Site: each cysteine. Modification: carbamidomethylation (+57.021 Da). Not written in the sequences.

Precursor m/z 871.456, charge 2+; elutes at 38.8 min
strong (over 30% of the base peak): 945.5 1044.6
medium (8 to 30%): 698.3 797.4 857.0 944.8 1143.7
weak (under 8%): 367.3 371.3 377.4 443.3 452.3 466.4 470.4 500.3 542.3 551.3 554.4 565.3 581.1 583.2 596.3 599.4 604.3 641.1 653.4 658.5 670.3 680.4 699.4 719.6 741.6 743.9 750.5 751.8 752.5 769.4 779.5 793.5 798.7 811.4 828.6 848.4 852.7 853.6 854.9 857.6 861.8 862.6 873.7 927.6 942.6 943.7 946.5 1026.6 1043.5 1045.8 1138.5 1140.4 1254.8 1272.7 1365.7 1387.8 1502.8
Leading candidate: VGVVDEVVPEDQVHSK[Label:13C(6)] [0.99]
Molecular formula: C69[13C]6H122N20O27
Calculated monoisotopic mass: 1740.8990 Da
Matched intensity: 70%
Bond coverage: 10 of 15
Taxon: Mus musculus
Precursor neutral mass: 1740.897 Da
Order not fixed by the main ion series: V1-V3, P9-E10, Q12-V13, S15-K16
Assigned peaks:
470.4: b5
581.1: b6-H2O
599.4: b6
604.3: y5
670.3: a7
680.4: b7-H2O
698.3: b7
699.4: b7 isotope
719.6: y6
743.9: y13^2
769.4: a8
779.5: b8-H2O
797.4: b8
862.6: p-H2O^2
927.6: y8-H2O
945.5: y8
946.5: y8 isotope
1026.6: y9-H2O
1044.6: y9
1045.8: y9 isotope
1138.5: b11
1143.7: y10
1272.7: y11
1365.7: b13
1387.8: y12
1502.8: b14

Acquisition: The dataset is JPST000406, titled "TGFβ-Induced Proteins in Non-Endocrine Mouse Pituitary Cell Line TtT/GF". Source organism: Mus musculus. Sample details: strain: TtT/GF; material: cultured cells; silac mix: vehicle (light) and SB431542 TGFβ receptor I inhibitor (heavy); fraction: fraction 4. Protease for the digest: trypsin. Data were collected on LTQ Orbitrap. Fragment m/z values are accurate only to about 0.5.